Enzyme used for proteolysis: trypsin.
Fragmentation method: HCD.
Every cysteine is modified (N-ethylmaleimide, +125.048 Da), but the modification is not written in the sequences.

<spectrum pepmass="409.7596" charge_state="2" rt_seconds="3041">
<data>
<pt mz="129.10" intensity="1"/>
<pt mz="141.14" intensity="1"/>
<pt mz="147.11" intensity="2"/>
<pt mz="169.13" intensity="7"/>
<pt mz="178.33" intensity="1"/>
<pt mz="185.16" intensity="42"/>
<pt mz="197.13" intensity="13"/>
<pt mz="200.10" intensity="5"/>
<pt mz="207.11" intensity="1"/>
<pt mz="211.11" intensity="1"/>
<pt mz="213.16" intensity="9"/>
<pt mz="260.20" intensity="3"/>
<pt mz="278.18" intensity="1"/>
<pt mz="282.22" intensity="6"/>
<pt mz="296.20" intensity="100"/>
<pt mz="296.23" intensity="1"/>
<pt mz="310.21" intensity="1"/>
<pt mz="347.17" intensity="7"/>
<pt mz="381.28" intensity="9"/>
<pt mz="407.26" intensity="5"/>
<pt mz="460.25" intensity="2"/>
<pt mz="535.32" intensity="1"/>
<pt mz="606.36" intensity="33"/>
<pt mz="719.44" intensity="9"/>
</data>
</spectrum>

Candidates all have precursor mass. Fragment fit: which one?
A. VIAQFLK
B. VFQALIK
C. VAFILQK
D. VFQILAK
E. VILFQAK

It is A, VIAQFLK. How many b and y ions match? 7 for A, 3 for B, 2 for C, 2 for D and 4 for E.

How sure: near certain
Matched peaks: {"y1+": 147.11, "y2+": 260.20, "y3+": 407.26, "y4+": 535.32, "y5+": 606.36, "y6+": 719.44, "b2+": 213.16, "y1-H2O+": 129.10, "a2+": 185.16, "internal-AQF": 347.17, "internal-IAQF": 460.25}